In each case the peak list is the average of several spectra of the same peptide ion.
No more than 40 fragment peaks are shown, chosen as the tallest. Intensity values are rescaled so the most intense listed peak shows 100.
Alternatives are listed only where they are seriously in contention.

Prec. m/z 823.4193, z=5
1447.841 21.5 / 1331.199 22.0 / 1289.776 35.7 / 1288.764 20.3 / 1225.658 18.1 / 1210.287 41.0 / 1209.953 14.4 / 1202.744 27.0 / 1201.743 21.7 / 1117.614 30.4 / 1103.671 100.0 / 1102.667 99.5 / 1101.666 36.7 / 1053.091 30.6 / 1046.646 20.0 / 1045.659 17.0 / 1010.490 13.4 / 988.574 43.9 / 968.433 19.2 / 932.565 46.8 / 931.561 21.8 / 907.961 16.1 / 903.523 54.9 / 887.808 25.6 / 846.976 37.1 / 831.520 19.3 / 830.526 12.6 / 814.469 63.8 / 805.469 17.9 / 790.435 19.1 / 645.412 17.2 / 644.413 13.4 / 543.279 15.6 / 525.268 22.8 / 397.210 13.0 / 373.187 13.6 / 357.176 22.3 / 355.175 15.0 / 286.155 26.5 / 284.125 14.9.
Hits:
* WVSLPGEGGHVDFAPNSEEEGIILEILRAEIGHVSAER | 0.90
Chemical formula: C182H282N50O59
Bond coverage: 11 of 37
Order not fixed by the main ion series: W1-V2, P5-A14, P15-N16, S17-E18, G21-I22, E25-R38
Fragment annotation:
1447.841 21.5 (n/a) / 1331.199 22.0 (y24²⁺) / 1289.776 35.7 (n/a) / 1288.764 20.3 (n/a) / 1225.658 18.1 (y22²⁺) / 1210.287 41.0 (y34³⁺ isotope) / 1209.953 14.4 (y34³⁺) / 1202.744 27.0 (n/a) / 1201.743 21.7 (n/a) / 1117.614 30.4 (y20²⁺) / 1103.671 100.0 (n/a) / 1102.667 99.5 (n/a) / 1101.666 36.7 (n/a) / 1053.091 30.6 (y19²⁺) / 1046.646 20.0 (n/a) / 1045.659 17.0 (n/a) / 1010.490 13.4 (n/a) / 988.574 43.9 (y18²⁺) / 968.433 19.2 (n/a) / 932.565 46.8 (n/a) / 931.561 21.8 (n/a) / 907.961 16.1 (n/a) / 903.523 54.9 (y16²⁺) / 887.808 25.6 (y24³⁺) / 846.976 37.1 (y15²⁺) / 831.520 19.3 (n/a) / 830.526 12.6 (n/a) / 814.469 63.8 (n/a) / 805.469 17.9 (n/a) / 790.435 19.1 (y14²⁺) / 645.412 17.2 (n/a) / 644.413 13.4 (n/a) / 543.279 15.6 (y5-H2O) / 525.268 22.8 (n/a) / 397.210 13.0 (LPGE internal) / 373.187 13.6 (b3) / 357.176 22.3 (n/a) / 355.175 15.0 (b3-H2O) / 286.155 26.5 (b2) / 284.125 14.9 (PGE internal).

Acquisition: The sample was taken from Escherichia coli. The technique used to fragment the peptides was HCD.